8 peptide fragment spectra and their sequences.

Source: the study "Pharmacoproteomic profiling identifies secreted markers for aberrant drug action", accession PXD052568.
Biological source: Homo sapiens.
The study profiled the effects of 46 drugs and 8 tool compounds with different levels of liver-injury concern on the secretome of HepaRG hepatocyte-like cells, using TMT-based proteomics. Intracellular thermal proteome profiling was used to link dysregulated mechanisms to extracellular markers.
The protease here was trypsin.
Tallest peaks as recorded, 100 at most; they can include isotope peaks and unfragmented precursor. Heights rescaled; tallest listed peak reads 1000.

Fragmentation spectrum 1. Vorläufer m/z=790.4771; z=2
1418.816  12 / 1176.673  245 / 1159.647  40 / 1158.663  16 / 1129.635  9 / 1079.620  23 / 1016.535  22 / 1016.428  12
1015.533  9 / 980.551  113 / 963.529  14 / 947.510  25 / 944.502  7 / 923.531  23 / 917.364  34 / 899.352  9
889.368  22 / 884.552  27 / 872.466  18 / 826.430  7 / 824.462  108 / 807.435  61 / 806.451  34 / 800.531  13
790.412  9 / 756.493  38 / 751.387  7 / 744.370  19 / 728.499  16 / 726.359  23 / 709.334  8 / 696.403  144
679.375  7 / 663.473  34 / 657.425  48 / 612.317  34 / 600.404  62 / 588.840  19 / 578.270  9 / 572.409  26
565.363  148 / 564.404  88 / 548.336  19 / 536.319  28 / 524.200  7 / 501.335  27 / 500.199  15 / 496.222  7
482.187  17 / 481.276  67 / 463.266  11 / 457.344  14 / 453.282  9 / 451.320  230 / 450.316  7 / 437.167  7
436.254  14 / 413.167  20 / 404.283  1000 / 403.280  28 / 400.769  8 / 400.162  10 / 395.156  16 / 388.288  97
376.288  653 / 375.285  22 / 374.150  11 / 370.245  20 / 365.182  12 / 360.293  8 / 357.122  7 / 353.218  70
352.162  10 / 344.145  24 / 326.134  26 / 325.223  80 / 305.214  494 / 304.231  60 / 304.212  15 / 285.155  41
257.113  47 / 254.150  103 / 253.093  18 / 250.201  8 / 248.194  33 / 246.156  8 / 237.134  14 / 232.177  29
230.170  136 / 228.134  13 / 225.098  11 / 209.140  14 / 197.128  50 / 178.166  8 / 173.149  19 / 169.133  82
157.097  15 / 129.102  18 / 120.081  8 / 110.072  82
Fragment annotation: 451.320 -> y1, 565.363 -> y2, 696.403 -> y3, 824.462 -> y4, 923.531 -> y5, 980.551 -> y6, 1079.620 -> y7, 1176.673 -> y8, 588.840 -> y8 2+, 404.283 -> b1, 501.335 -> b2, 600.404 -> b3, 657.425 -> b4, 756.493 -> b5, 884.552 -> b6, 1129.635 -> b8, 548.336 -> y2-NH3, 679.375 -> y3-NH3, 806.451 -> y4-H2O, 807.435 -> y4-NH3, 963.529 -> y6-NH3, 1159.647 -> y8-NH3, 376.288 -> a1, 572.409 -> a3, 728.499 -> a5, 129.102 -> internal VG-CO, 157.097 -> internal VG, 169.133 -> internal PV-CO, 197.128 -> internal PV, 228.134 -> internal VQ, 254.150 -> internal PVG, 285.155 -> internal GVQ, 353.218 -> internal PVGV, 374.150 -> internal QMN, 481.276 -> internal PVGVQ, 612.317 -> internal PVGVQM, 305.214 -> tag ion
ID: [TMTpro]-VPVGVQMNK[TMTpro]
Certainty: very strong
Other possibilities: none in contention
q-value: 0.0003
Protein match: Embigin (EMB, Q6PCB8)
Position in protein: 201-209

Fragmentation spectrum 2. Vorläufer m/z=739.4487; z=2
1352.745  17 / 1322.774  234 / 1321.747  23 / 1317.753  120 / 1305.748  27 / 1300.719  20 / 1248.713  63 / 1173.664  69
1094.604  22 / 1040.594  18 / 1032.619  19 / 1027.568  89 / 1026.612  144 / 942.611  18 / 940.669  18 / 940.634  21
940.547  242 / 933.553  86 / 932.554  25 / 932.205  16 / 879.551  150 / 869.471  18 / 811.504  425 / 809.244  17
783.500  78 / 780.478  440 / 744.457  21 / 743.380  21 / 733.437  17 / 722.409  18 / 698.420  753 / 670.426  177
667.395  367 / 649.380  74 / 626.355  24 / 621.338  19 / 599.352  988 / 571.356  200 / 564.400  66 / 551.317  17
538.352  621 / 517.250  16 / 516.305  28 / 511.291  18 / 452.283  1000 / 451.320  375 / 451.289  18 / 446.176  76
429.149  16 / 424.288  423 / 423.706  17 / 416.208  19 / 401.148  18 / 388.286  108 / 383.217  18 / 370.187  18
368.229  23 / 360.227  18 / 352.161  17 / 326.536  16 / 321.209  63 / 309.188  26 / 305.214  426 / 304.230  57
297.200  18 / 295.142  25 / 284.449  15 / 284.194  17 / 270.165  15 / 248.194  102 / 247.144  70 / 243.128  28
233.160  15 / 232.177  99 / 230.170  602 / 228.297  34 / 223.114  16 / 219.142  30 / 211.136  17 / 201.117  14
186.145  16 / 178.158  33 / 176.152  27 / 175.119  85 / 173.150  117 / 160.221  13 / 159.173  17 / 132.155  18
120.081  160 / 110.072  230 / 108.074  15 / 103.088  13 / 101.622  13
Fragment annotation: 451.320 -> y1, 538.352 -> y2, 667.395 -> y3, 780.478 -> y4, 879.551 -> y5, 1026.612 -> y6, 452.283 -> b1, 599.352 -> b2, 698.420 -> b3, 811.504 -> b4, 940.547 -> b5, 649.380 -> y3-H2O, 424.288 -> a1, 571.356 -> a2, 670.426 -> a3, 247.144 -> internal FV, 360.227 -> internal FVL, 120.081 -> imm F, 305.214 -> tag ion
ID: [TMTpro]-FFVLESK[TMTpro]
Certainty: very strong
Other possibilities: none in contention
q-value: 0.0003
Protein match: Isoform 3 of Methenyltetrahydrofolate synthase domain-containing protein (MTHFSD, Q2M296-3)
Position in protein: 75-81

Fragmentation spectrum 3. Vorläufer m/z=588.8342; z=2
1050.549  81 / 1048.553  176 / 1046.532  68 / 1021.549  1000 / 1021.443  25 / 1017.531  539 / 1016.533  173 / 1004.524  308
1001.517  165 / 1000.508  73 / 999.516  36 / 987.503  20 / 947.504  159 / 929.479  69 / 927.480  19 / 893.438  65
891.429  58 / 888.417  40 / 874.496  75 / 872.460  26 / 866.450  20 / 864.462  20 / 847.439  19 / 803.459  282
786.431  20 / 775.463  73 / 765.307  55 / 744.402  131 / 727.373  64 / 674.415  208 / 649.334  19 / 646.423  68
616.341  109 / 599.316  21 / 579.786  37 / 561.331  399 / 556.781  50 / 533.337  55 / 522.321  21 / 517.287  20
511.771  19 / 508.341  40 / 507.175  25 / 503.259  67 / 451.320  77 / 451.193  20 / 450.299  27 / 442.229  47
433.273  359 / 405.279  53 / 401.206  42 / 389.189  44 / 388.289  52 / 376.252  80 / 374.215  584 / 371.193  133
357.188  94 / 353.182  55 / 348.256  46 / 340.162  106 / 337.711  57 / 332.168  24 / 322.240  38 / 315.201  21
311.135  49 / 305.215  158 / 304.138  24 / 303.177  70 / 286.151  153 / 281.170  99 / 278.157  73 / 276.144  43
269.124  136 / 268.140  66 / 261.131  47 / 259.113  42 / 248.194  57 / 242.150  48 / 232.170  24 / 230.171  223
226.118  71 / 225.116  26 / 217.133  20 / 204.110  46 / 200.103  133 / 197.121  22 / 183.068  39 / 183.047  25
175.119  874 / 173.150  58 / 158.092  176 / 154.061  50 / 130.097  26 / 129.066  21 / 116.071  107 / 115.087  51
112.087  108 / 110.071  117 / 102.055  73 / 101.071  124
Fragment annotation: 175.119 -> y1, 303.177 -> y2, 374.215 -> y3, 503.259 -> y4, 616.341 -> y5, 744.402 -> y6, 433.273 -> b1, 561.331 -> b2, 674.415 -> b3, 803.459 -> b4, 874.496 -> b5, 158.092 -> y1-NH3, 286.151 -> y2-NH3, 357.188 -> y3-NH3, 599.316 -> y5-NH3, 727.373 -> y6-NH3, 786.431 -> b4-NH3, 405.279 -> a1, 533.337 -> a2, 646.423 -> a3, 775.463 -> a4, 353.182 -> internal QLE-H2O, 371.193 -> internal QLE, 442.229 -> internal QLEA, 101.071 -> imm Q, 102.055 -> imm E, 112.087 -> imm R-NH3, 305.215 -> tag ion
ID: [TMTpro]-QQLEAQR
Certainty: very strong
Other possibilities: none in contention
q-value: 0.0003
Protein match: Homer protein homolog 3 (HOMER3, Q9NSC5)
Position in protein: 215-221

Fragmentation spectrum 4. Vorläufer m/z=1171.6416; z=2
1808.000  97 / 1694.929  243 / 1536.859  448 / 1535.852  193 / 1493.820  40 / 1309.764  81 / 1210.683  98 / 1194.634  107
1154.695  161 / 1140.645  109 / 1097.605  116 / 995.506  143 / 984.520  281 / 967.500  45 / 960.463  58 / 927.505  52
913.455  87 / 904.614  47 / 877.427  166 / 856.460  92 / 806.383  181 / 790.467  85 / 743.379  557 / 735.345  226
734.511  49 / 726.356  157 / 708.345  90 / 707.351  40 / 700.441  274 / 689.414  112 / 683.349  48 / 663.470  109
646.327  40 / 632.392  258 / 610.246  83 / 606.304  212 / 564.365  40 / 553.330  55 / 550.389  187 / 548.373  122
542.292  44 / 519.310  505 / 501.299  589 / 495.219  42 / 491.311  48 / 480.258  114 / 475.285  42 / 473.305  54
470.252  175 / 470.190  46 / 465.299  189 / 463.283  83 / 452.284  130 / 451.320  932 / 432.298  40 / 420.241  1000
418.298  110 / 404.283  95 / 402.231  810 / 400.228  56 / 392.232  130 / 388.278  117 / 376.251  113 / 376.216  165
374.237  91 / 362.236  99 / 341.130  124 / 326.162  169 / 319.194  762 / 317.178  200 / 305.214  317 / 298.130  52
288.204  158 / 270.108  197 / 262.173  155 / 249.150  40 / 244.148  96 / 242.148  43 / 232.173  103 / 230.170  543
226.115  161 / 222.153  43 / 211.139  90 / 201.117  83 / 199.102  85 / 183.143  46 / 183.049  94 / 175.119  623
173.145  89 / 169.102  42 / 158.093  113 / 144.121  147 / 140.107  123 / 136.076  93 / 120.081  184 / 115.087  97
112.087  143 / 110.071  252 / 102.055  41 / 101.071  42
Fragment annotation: 451.320 -> y1, 550.389 -> y2, 663.470 -> y3, 734.511 -> y4, 904.614 -> y6, 362.236 -> b1, 606.304 -> b3, 735.345 -> b4, 806.383 -> b5, 877.427 -> b6, 960.463 -> b7-CH4SO, 463.283 -> a2, 707.351 -> a4, 102.055 -> imm E, 305.214 -> tag ion
ID: [TMTpro]-GEDEAAM[Oxidation]VESVGLALVK[TMTpro]
Certainty: strong
Other possibilities: none in contention
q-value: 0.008
Protein match: Bifunctional UDP-N-acetylglucosamine 2-epimerase/N-acetylmannosamine kinase (GNE, Q9Y223)
Position in protein: 78-94

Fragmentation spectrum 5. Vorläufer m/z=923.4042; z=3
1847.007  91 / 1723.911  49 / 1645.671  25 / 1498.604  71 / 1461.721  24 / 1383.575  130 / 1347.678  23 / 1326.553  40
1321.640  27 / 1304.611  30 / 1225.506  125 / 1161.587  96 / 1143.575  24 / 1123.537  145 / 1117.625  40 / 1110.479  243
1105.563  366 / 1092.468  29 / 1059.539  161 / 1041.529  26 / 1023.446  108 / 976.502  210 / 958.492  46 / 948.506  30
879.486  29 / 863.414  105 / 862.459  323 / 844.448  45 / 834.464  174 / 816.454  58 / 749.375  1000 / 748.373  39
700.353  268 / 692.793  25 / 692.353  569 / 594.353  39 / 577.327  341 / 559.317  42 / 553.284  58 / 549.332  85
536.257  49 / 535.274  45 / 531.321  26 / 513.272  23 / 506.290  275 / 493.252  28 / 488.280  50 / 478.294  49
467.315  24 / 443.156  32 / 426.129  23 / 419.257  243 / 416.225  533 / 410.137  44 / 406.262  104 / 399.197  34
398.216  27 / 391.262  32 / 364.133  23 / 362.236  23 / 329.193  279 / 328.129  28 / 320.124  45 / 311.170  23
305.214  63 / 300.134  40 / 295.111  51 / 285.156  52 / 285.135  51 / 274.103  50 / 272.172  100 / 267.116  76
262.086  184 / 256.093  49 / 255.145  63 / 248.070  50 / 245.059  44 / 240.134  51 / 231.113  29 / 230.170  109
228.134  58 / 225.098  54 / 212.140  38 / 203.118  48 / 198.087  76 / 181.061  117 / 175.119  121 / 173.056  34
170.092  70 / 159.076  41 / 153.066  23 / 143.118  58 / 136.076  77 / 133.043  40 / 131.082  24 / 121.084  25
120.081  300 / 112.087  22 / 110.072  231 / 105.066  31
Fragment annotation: 175.119 -> y1, 272.172 -> y2, 329.193 -> y3, 416.225 -> y4, 553.284 -> y5, 700.353 -> y6, 863.414 -> y7, 1023.446 -> y8, 1110.479 -> y9, 1225.506 -> y10, 1326.553 -> y11, 1383.575 -> y12, 1498.604 -> y13, 1645.671 -> y14, 419.257 -> b1, 506.290 -> b2, 577.327 -> b3, 692.353 -> b4, 749.375 -> b5, 862.459 -> b6, 976.502 -> b7, 1123.537 -> b8, 255.145 -> y2-NH3, 398.216 -> y4-H2O, 399.197 -> y4-NH3, 535.274 -> y5-H2O, 536.257 -> y5-NH3, 1092.468 -> y9-H2O, 488.280 -> b2-H2O, 559.317 -> b3-H2O, 844.448 -> b6-H2O, 958.492 -> b7-H2O, 1059.539 -> b8-CH4SO, 1321.640 -> b10-CH4SO, 391.262 -> a1, 478.294 -> a2, 549.332 -> a3, 834.464 -> a6, 948.506 -> a7, 131.082 -> internal SA-CO, 159.076 -> internal SA, 173.056 -> internal DG, 225.098 -> internal HS, 228.134 -> internal LN, 248.070 -> internal SC[Carbamidomethyl], 256.093 -> internal SAD-H2O, 262.086 -> internal NM[Oxidation], 267.116 -> internal M[Oxidation]F-CO, 274.103 -> internal SAD, 285.135 -> internal FH, 285.156 -> internal GLN, 295.111 -> internal M[Oxidation]F, 320.124 -> internal FDG, 410.137 -> internal M[Oxidation]FD, 110.072 -> imm H, 112.087 -> imm R-NH3, 120.081 -> imm F, 133.043 -> imm C(cam), 136.076 -> imm Y, 305.214 -> tag ion, 121.084 -> imm F isotope
ID: [TMTpro]-NSADGLNM[Oxidation]FDGTDSC[Carbamidomethyl]YFHSGPR
Certainty: very strong
Other possibilities: none in contention
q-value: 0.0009
Protein match: 1,4-alpha-glucan-branching enzyme (GBE1, Q04446)
Position in protein: 295-316

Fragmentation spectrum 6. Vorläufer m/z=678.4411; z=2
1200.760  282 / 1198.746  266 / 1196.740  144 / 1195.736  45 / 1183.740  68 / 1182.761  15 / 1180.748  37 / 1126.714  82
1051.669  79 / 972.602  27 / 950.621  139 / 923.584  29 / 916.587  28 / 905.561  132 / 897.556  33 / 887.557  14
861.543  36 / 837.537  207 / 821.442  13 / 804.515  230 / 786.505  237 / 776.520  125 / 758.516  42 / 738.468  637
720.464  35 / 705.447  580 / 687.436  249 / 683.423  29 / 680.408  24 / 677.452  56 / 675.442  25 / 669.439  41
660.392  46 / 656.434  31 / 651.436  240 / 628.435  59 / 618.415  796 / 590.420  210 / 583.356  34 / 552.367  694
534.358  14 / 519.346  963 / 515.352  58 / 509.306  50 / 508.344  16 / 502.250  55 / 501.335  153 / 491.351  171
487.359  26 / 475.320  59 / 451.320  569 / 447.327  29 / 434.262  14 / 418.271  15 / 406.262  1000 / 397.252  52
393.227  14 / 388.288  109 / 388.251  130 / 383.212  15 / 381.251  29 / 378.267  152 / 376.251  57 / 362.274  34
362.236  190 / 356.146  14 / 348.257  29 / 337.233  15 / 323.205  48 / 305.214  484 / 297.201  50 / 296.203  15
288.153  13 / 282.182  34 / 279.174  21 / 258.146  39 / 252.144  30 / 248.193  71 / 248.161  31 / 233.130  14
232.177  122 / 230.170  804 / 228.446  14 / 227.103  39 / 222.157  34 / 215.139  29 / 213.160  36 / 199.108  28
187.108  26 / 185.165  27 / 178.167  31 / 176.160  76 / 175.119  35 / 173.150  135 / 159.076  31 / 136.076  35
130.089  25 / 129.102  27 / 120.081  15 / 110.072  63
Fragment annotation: 451.320 -> y1, 552.367 -> y2, 651.436 -> y3, 738.468 -> y4, 837.537 -> y5, 950.621 -> y6, 406.262 -> b1, 519.346 -> b2, 618.415 -> b3, 705.447 -> b4, 804.515 -> b5, 905.561 -> b6, 534.358 -> y2-H2O, 720.464 -> y4-H2O, 501.335 -> b2-H2O, 687.436 -> b4-H2O, 786.505 -> b5-H2O, 887.557 -> b6-H2O, 378.267 -> a1, 491.351 -> a2, 590.420 -> a3, 677.452 -> a4, 776.520 -> a5, 669.439 -> p-H2O 2+, 185.165 -> internal LV-CO, 187.108 -> internal VS, 213.160 -> internal LV, 288.153 -> internal SVT, 305.214 -> tag ion
ID: [TMTpro]-TLVSVTK[TMTpro]
Certainty: very strong
Other possibilities: none in contention
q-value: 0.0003

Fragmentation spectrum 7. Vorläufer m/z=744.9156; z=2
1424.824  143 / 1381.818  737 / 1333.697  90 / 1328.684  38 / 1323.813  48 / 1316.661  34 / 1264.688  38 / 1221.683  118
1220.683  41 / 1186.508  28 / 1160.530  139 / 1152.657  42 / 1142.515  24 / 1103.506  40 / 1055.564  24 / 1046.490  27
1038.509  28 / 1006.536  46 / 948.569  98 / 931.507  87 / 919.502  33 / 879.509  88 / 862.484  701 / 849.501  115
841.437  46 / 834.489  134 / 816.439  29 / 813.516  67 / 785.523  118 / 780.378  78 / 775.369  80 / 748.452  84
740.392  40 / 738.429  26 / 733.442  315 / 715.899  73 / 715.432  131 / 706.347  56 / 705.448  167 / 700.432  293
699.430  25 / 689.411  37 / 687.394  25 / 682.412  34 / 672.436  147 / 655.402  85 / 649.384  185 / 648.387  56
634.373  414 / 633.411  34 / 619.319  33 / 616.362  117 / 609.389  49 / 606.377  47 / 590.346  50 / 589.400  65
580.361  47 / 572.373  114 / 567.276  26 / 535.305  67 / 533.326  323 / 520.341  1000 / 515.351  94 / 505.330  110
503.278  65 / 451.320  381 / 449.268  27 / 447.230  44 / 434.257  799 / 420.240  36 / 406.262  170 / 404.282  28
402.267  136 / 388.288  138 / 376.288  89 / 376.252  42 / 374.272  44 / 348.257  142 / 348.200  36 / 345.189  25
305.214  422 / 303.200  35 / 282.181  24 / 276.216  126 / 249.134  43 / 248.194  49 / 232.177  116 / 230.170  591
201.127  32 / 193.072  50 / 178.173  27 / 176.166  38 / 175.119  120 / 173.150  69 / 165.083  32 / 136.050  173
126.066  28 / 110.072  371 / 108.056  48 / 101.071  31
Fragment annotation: 451.320 -> y1, 580.361 -> y2, 740.392 -> y3, 841.437 -> y4, 1055.564 -> y6, 434.257 -> b1, 535.305 -> b2, 648.387 -> b3, 1038.509 -> b6, 406.262 -> a1, 305.214 -> tag ion
ID: [TMTpro]-ETLTC[Carbamidomethyl]EK[TMTpro]
Certainty: strong
Other possibilities: none in contention
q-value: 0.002
Protein match: Zinc finger protein 652 (ZNF652, Q9Y2D9)
Position in protein: 243-249

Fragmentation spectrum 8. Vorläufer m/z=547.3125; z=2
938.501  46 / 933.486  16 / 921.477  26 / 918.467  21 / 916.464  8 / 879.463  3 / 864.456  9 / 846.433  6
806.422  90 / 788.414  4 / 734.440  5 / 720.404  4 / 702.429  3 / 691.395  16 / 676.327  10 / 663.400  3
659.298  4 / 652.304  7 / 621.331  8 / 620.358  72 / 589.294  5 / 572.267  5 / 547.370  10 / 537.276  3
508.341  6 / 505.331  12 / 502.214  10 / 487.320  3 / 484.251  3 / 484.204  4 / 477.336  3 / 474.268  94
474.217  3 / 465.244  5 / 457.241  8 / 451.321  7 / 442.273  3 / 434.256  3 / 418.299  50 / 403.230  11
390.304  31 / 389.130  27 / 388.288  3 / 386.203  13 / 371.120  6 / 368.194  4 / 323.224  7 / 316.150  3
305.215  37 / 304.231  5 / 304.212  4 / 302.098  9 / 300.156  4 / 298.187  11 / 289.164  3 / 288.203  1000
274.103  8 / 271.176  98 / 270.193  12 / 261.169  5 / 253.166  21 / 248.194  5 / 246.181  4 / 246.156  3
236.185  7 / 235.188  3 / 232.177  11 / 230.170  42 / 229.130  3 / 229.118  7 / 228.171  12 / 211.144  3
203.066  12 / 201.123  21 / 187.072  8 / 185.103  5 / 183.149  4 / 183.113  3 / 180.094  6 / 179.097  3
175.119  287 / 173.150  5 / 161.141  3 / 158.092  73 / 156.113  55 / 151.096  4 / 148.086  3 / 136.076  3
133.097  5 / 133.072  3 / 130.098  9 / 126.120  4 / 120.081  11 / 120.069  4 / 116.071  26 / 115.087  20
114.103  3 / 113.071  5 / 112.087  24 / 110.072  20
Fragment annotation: 175.119 -> y1, 288.203 -> y2, 403.230 -> y3, 474.268 -> y4, 589.294 -> y5, 676.327 -> y6, 418.299 -> b1, 505.331 -> b2, 620.358 -> b3, 691.395 -> b4, 806.422 -> b5, 158.092 -> y1-NH3, 270.193 -> y2-H2O, 271.176 -> y2-NH3, 386.203 -> y3-NH3, 457.241 -> y4-NH3, 572.267 -> y5-NH3, 659.298 -> y6-NH3, 487.320 -> b2-H2O, 788.414 -> b5-H2O, 390.304 -> a1, 477.336 -> a2, 663.400 -> a4, 187.072 -> internal DA, 201.123 -> internal DL-CO, 203.066 -> internal SD, 229.118 -> internal DL, 274.103 -> internal SDA, 300.156 -> internal ADL, 302.098 -> internal DAD, 389.130 -> internal SDAD, 112.087 -> imm R-NH3, 305.215 -> tag ion, 126.120 -> reporter ion
ID: [TMTpro]-LSDADLR
Certainty: very strong
Other possibilities: none in contention
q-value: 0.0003
Protein match: Cytochrome P450 4B1 (CYP4B1, P13584)
Position in protein: 300-306